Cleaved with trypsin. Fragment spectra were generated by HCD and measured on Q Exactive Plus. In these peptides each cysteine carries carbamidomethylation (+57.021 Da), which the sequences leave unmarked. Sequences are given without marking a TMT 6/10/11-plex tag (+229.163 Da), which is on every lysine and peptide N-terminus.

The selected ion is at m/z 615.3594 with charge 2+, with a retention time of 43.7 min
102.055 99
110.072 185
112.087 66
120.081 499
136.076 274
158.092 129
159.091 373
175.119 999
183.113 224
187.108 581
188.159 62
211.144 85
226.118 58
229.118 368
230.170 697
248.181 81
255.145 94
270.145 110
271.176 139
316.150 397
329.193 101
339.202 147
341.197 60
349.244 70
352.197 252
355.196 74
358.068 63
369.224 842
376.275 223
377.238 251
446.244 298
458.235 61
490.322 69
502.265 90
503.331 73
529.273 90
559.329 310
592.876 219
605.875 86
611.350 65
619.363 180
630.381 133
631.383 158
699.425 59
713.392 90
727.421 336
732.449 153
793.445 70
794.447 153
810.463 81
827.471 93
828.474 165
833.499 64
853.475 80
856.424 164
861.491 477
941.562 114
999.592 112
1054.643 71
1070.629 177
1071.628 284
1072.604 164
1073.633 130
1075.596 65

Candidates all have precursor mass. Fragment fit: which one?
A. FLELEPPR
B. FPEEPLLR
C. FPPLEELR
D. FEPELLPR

Candidate A. The number of matched b and y ions is 9 for A, 3 for B, 3 for C and 3 for D.

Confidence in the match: 99%
Ions assigned: y1 (175.119), y3 (369.224), whole tag (230.170), immonium F (120.081), b5 (861.491), y3-NH3 (352.197), b1 (377.238), b3 (619.363), b4 (732.449), y1-NH3 (158.092), immonium E (102.055), y2-NH3 (255.145), y7 (853.475), a1 (349.244), b2 (490.322), immonium R-NH3 (112.087), y5 (611.350), a5 (833.499)
Probably co-isolated: LEGPDDFEALAEGPR (3+), giving y3 (329.193), y4 (458.235), y5 (529.273), y7 (713.392), b6 (856.424)